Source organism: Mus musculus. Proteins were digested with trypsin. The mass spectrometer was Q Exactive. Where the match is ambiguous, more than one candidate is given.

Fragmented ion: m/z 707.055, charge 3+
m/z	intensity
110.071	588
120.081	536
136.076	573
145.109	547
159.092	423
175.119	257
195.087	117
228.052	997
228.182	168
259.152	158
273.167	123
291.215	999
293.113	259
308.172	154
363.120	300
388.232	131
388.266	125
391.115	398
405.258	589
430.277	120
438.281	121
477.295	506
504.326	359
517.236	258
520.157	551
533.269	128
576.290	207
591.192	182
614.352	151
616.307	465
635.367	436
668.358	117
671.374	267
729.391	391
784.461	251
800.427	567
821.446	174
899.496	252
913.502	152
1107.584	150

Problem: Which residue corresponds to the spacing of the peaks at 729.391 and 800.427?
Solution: They sit 71.036 apart, and that matches alanine (A) (residue mass 71.037).

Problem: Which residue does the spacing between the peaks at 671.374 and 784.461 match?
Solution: Delta = 113.087; match: leucine or isoleucine (L/I) (residue mass 113.084).

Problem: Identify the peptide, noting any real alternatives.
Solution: [iTRAQ4plex]-NEEVLAVLGHELGHWK[iTRAQ4plex] - high

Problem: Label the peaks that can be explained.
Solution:
110.071 imm H
145.109 whole tag
159.092 imm W
195.087 internal GH
259.152 b1
291.215 y1
308.172 internal LGH
477.295 y2
517.236 b3
614.352 y3
616.307 b4
668.358 b11 2+
671.374 y4
729.391 b5
784.461 y5
800.427 b6
899.496 b7
913.502 y6
1107.584 y8

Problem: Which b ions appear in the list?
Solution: b1, b3, b4, b5, b6, b7 and b11.

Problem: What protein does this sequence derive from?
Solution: CAAX prenyl protease 1 homolog (Zmpste24, Q80W54), residues 326 to 341.

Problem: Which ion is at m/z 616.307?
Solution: Peak at m/z 616.307, assigned b4: the first 4 residues (NEEV), charge 1+.

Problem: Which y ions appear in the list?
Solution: y1, y2, y3, y4, y5, y6 and y8.